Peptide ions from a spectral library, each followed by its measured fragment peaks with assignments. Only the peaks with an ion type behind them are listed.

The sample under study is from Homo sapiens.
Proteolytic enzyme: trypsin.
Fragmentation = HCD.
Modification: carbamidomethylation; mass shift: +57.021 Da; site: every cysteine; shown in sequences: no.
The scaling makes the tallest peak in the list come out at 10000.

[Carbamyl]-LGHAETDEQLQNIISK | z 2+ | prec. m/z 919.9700
[129.102:7383] = a1
[130.086:2781] = y1-17
[147.113:6021] = y1
[167.093:1573] = internal-GH-28
[195.087:4275] = internal-GH
[200.139:1067] = internal-NI-28
[209.103:1169] = internal-HA
[216.133:3289] = y2-18
[228.133:1042] = internal-NI
[234.145:9946] = y2
[242.150:1272] = internal-QL
[243.109:2585] = internal-QN
[266.124:1521] = internal-GHA
[323.182:5166] = a3
[347.230:7827] = y3
[351.176:10000] = b3
[356.193:2949] = internal-LQN
[394.219:1054] = a4
[422.210:5234] = b4
[460.315:1509] = y4
[551.258:1647] = b5
[569.266:1433] = b10^2
[574.358:3777] = y5
[652.302:1013] = b6
[685.390:1110] = y6-17
[702.413:1735] = y6
[767.325:3069] = b7
[815.496:2969] = y7
[1024.436:4849] = b9
[1072.586:1537] = y9
[1137.515:1678] = b10
[1187.619:1637] = y10
[1288.660:2673] = y11
[1379.627:1073] = b12
[1417.713:3135] = y12
[1488.752:1182] = y13
Confidence: 99%

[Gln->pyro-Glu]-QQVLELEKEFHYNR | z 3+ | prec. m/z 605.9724
[110.071:673] = immonium H
[120.081:604] = immonium F
[175.118:985] = y1
[185.165:1116] = internal-VL-28
[212.103:1238] = a2
[213.160:697] = internal-VL
[215.139:2258] = internal-LE-28
[240.097:8608] = b2
[240.133:1405] = internal-EK-18
[243.134:3262] = internal-LE
[258.144:401] = internal-EK
[285.133:365] = internal-FH
[289.161:1470] = y2
[295.145:1840] = y4^2
[311.171:4468] = a3
[339.166:9893] = b3
[342.203:798] = internal-VLE
[356.216:358] = internal-LEL
[368.679:1289] = y5^2
[452.222:4365] = y3
[485.264:373] = internal-LELE
[493.253:1893] = y11^3
[493.586:1964] = y11^3 M+1
[497.248:3740] = y7^2
[500.269:644] = internal-ELEK
[526.275:1114] = y12^3
[552.764:2104] = y8-18^2
[561.769:2825] = y8^2
[581.291:895] = b5
[589.283:4084] = y4
[600.296:1504] = precursor-17^3
[618.311:8716] = y9^2
[673.827:4744] = y10-18^2
[682.832:10000] = y10^2
[730.370:467] = y11-18^2
[730.867:669] = y11-17^2
[736.350:3987] = y5
[739.374:9780] = y11^2
[788.908:2903] = y12^2
[847.379:446] = y6-18
[865.393:4468] = y6
[993.490:1989] = y7
[1080.552:734] = b9
[1122.535:1488] = y8
[1227.628:379] = b10
Confidence: 99%